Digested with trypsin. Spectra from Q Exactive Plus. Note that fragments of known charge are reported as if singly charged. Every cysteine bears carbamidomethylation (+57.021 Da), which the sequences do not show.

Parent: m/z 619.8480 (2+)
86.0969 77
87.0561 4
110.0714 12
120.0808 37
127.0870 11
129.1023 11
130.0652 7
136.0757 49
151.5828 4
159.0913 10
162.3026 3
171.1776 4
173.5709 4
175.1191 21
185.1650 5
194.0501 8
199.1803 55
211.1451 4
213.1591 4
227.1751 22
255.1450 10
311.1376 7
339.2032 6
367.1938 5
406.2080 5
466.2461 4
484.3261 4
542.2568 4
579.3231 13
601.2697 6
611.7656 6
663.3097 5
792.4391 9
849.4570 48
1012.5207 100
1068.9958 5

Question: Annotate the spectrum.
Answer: y1 +R 175.12; y5 579.32; y8 +GGV 792.44; y9 +G 849.46; y10 +Y 1012.52; b2 +LI 227.18; a2 199.18; internal-VI-CO 185.17; internal-VI 213.16; Imm-L/I 86.10; Imm-Y 136.08

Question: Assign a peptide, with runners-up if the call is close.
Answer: LIYGGGVIYGAR
Confidence: 99%

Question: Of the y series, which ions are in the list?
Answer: y1, y5, y8, y9 and y10.